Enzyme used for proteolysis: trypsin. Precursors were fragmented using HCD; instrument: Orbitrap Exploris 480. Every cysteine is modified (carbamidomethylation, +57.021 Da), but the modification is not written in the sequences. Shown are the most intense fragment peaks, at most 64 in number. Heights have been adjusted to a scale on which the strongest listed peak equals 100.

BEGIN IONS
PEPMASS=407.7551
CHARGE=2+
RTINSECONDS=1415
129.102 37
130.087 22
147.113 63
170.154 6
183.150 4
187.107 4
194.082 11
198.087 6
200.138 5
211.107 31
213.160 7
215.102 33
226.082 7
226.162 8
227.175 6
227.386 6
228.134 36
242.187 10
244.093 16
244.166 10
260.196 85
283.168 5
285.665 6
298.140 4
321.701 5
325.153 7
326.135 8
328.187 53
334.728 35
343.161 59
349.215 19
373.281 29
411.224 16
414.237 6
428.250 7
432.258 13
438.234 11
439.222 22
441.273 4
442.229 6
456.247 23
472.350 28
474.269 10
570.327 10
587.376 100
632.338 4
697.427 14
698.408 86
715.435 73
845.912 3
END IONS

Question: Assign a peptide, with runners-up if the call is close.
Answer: VQDVILK
Conf.: confident, 99%
Other contenders: none

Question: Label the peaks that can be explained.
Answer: 587.376: y5, 698.408: y6-NH3, 260.196: y2, 715.435: y6, 147.113: y1, 343.161: b3, 328.187: int(DVI), 129.102: y1-H2O, 228.134: b2, 215.102: int(DV), 211.107: b2-NH3, 373.281: y3, 472.350: y4, 456.247: int(QDVI), 130.087: y1-NH3, 349.215: y6-H2O++, 244.093: int(QD), 697.427: y6-H2O, 242.187: y2-H2O, 326.135: b3-NH3, 213.160: int(VI), 325.153: b3-H2O, 414.237: a4, 227.175: int(IL), 442.229: b4, 200.138: a2, 187.107: int(DV-CO), 441.273: int(DVIL)

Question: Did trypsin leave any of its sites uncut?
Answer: Zero.

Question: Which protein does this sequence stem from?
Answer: Bifunctional aldehyde-alcohol dehydrogenase AdhE (adhE, P0A9Q8, Escherichia coli), residues 282 to 288.